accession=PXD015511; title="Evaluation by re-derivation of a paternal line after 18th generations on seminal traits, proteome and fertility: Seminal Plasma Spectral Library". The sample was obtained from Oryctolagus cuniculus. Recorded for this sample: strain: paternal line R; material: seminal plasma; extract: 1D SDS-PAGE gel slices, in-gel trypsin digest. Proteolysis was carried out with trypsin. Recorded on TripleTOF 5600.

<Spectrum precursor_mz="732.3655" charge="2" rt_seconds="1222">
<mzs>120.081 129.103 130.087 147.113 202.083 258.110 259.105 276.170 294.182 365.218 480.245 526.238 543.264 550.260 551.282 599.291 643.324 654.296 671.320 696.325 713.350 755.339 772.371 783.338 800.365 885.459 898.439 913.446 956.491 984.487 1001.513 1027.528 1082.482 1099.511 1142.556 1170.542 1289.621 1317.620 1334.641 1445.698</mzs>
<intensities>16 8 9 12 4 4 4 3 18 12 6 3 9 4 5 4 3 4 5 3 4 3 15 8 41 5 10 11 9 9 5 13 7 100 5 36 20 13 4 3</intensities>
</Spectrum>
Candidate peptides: {"SNGQRQEIADAFK": "secure, 99%"}
Formula: C61H98N20O22
Calculated mass: 1462.7165 Da
Error: -0.0 ppm
Share of listed intensity explained: 89%
Bond coverage: 10 of 12
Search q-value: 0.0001
Protein match: Annexin (ANXA5, G1TED6)
Species: Oryctolagus cuniculus
Measured neutral mass: 1462.716 Da
Peak labels:
imm F 120.08
y1-H2O 129.10
y1-NH3 130.09
y1 147.11
b2 202.08
QE internal 258.11
b3 259.11
y2-H2O 276.17
y2 294.18
y3 365.22
y4 480.25
b5-NH3 526.24
b5 543.26
b10(2+) 550.26
y5 551.28
a6 643.32
b6-NH3 654.30
b6 671.32
a7 772.37
b7-NH3 783.34
b7 800.37
a8 885.46
b8 913.45
a9 956.49
b9 984.49
b10-NH3 1082.48
b10 1099.51
a11 1142.56
b11 1170.54
a12 1289.62
b12 1317.62